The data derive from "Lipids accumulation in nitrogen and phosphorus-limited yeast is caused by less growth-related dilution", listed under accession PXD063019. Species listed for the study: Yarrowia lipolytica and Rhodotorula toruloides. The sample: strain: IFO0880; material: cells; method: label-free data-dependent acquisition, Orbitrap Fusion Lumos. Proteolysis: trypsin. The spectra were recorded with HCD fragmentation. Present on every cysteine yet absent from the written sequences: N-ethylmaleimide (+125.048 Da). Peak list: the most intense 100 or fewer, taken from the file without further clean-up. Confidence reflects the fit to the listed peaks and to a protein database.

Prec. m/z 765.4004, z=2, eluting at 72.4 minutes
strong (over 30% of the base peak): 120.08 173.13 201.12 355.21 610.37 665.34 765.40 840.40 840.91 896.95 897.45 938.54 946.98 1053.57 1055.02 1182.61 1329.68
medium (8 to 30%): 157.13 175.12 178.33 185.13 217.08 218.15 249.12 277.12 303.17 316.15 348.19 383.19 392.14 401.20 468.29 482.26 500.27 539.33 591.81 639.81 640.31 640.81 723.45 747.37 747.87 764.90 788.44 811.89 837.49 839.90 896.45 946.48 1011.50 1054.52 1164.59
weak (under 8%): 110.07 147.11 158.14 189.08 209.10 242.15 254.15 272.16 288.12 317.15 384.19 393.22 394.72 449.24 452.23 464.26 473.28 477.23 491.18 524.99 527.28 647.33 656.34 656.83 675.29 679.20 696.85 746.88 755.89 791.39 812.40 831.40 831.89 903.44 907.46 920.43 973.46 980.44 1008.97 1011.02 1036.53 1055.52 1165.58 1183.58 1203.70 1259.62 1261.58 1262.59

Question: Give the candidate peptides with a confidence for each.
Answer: SLFEDTNLAAIHAK
Confidence in the match: 99%
Not ruled out: n/a

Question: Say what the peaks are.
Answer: 110.07 = imm(H); 120.08 = imm(F); 147.11 = y(1); 157.13 = int(LA-CO); 158.14 = int(LA-CO)+i; 173.13 = a(2); 185.13 = int(LA); 189.08 = int(DT-CO); 201.12 = b(2); 209.10 = int(HA); 217.08 = int(DT); 218.15 = y(2); 249.12 = int(FE-CO); 277.12 = int(FE); 348.19 = b(3); 355.21 = y(3); 392.14 = int(FED); 393.22 = int(AAIH); 468.29 = y(4); 477.23 = b(4); 527.28 = y(10)^2; 539.33 = y(5); 591.81 = y(11)^2; 610.37 = y(6); 656.34 = y(12)-H2O^2; 656.83 = b(12)^2; 665.34 = y(12)^2; 675.29 = b(6)-H2O; 723.45 = y(7); 765.40 = precursor^2; 837.49 = y(8); 920.43 = b(8); 938.54 = y(9); 973.46 = b(9)-H2O; 1036.53 = y(10)-NH3; 1053.57 = y(10); 1164.59 = y(11)-H2O; 1165.58 = y(11)-NH3; 1182.61 = y(11); 1329.68 = y(12)

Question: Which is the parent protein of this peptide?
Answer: Histone-fold-containing protein (AAT19DRAFT_8629, A0A2T0AHS0, Rhodotorula toruloides), residues 127 to 140 (shared; other genes: 6).